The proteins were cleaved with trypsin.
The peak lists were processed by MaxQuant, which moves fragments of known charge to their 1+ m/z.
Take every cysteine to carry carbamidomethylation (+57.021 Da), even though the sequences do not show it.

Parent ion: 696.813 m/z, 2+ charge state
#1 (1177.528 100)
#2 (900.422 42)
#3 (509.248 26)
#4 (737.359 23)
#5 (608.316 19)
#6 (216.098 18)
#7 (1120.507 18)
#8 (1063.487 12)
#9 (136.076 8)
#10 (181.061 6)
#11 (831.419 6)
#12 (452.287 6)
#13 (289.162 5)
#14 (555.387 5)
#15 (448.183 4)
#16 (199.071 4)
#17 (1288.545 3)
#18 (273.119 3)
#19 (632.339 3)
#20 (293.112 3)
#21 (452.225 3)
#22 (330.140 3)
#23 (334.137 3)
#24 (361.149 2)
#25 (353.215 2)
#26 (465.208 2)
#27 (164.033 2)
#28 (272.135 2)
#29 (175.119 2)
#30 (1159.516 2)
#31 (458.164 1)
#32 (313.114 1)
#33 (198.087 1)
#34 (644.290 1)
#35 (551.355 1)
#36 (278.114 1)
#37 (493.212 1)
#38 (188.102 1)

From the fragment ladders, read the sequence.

The neutral mass of the precursor (m/z 696.813, 2+) is 1391.611 Da.

The y ladder begins at 19.018 (water plus a proton) and is read from the C-terminus:
y1 175.119: +156.101 = R
y(n) 289.162: +114.043 = perhaps N, or G + G
y(n) 452.225: +163.063 = Y
y(n) 509.248: +57.023 = G
y(n) 608.316: +99.068 = V
y(n) 737.359: +129.043 = E
y(n) 900.422: +163.063 = Y
y(n) 1063.487: +163.065 = Y
y(n) 1120.507: +57.020 = G
y(n) 1177.528: +57.021 = G
The gap from the last y ion to the whole peptide (MH+) is 215.09, which corresponds to possibly N + T, or Q + S (order not shown)

From the N-terminus, the b series, with one proton (1.007) as its origin:
b2 216.098: +215.091 = possibly N + T, or Q + S (order not shown)
b3 273.119: +57.021 = G
b4 330.140: +57.021 = G

Combined: (215.091 Da)GGYYEVGY(114.043 Da)R. These steps give only the mass of each gap.

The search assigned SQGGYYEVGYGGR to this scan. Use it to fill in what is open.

215.091 Da is SQ, whose residues add up to 215.091.
114.043 Da is GG, whose residues add up to 114.043.
Total: 1391.611 Da calculated, 1391.611 Da from the precursor.

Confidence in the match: 99%
Interpreted peaks: 136.076 imm. Y, 175.119 y1, 188.102 a2, 198.087 b2-18, 199.071 b2-17, 216.098 b2, 272.135 y3-17, 273.119 b3, 278.114 int. GGY, 289.162 y3, 293.112 int. YE, 313.114 b4-17, 330.140 b4, 452.225 y4, 509.248 y5, 608.316 y6, 644.290 y12-18^2, 737.359 y7, 900.422 y8, 1063.487 y9, 1120.507 y10, 1159.516 y11-18, 1177.528 y11